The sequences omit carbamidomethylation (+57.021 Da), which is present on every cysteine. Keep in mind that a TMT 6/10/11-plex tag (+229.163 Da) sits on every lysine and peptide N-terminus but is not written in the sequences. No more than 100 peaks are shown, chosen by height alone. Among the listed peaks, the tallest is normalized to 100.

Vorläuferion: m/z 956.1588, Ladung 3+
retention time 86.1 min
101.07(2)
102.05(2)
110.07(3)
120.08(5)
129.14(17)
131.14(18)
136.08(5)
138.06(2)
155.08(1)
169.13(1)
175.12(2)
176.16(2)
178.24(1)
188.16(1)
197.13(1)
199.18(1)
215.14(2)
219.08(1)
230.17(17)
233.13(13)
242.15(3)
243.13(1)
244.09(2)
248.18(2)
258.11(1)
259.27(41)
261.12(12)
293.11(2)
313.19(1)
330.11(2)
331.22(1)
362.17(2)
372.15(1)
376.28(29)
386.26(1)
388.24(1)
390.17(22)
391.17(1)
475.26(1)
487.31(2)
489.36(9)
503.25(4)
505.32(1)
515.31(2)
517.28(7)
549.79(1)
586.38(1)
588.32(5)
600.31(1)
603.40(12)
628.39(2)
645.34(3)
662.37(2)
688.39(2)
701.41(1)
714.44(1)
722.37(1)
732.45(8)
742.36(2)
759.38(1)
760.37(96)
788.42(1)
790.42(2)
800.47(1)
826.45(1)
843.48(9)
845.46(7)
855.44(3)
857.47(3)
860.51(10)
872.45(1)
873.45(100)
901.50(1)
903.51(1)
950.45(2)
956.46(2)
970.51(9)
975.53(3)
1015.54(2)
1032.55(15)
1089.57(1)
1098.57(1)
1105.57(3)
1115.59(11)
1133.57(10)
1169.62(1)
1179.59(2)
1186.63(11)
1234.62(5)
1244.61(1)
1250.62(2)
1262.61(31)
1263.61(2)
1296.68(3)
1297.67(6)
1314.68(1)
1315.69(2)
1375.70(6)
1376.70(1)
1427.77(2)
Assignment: TGEAGDLPYEILQAM[Oxidation]GDQENIK
Estimated confidence: almost certain, 99%
PTMs: oxidation on M15
Elemental formula: C118[13C]8H202N28[15N]2O43S
Explained intensity: 82%
Source protein: PTS system glucose-specific EIICBA component (ptsG, P20166)
Residues: 435-456
Species: Bacillus subtilis
Peak labels:
  101.07 imm(Q)
  102.05 imm(E)
  129.14 tag reporter
  131.14 tag reporter
  136.08 imm(Y)
  215.14 int(EI-CO)
  219.08 int(AM[Oxidation])
  230.17 intact tag
  233.13 int(PY-CO)
  242.15 int(LQ)
  243.13 int(EI)
  244.09 int(DQ)
  258.11 int(QE)
  261.12 int(PY)
  293.11 int(YE)
  313.19 int(LQA)
  331.22 b(1)
  372.15 int(QEN)
  376.28 y(1)
  388.24 b(2)
  390.17 int(PYE)
  391.17 int(PYE) isotope
  489.36 y(2)
  503.25 int(LPYE)
  517.28 b(3)
  586.38 y(3)-NH3
  588.32 b(4)
  603.40 y(3)
  645.34 b(5)
  714.44 y(4)-H2O
  732.45 y(4)
  742.36 b(6)-H2O
  760.37 b(6)
  843.48 y(5)-NH3
  845.46 a(7)
  855.44 b(7)-H2O
  860.51 y(5)
  873.45 b(7)
  970.51 b(8)
  975.53 y(6)
  1032.55 y(7)
  1105.57 a(9)
  1115.59 y(8)-CH4SO
  1133.57 b(9)
  1179.59 y(8)
  1186.63 y(9)-CH4SO
  1234.62 a(10)
  1244.61 b(10)-H2O
  1250.62 y(9)
  1262.61 b(10)
  1263.61 b(10) isotope
  1375.70 b(11)
  1376.70 b(11) isotope
  1427.77 y(11)-CH4SO

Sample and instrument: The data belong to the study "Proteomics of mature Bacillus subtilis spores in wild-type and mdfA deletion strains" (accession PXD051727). Sample source (organism): Bacillus subtilis PY79. Sample details: strain: PY79; material: mature spores; extract: high pH reversed-phase peptide fraction; fraction: 2. Cleaved with trypsin. Source instrument: Orbitrap Fusion.